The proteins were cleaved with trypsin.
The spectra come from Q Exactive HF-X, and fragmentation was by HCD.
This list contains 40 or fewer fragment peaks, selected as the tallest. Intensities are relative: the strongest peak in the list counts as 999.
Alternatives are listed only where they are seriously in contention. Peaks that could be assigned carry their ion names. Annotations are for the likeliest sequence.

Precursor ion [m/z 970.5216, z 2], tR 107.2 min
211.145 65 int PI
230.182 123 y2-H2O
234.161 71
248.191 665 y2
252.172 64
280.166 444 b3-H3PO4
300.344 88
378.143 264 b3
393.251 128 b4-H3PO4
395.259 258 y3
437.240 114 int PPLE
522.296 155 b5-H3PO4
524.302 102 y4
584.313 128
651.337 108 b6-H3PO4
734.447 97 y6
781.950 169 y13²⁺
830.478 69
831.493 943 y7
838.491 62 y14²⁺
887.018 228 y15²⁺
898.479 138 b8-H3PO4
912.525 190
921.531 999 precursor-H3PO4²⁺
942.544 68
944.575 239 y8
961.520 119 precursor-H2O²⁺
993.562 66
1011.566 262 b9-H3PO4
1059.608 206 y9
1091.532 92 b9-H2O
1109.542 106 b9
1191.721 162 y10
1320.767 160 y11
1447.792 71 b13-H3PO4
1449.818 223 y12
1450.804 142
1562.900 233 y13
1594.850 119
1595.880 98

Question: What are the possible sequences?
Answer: S(ph)PILEEK(+4)DIPPLEFPK(+4)
Chance of being right: 99%

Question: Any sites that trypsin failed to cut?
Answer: Count: 0.

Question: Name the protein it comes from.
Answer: Nucleosome-remodeling factor subunit BPTF (BPTF, Q12830), residues 216 to 231.

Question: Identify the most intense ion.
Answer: The ion at m/z 921.531 is precursor-H3PO4²⁺, corresponding to the whole peptide after loss of phosphoric acid.

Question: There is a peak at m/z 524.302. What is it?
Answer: m/z 524.302 represents y4, namely the last 4 residues (EFPK), charge 1+.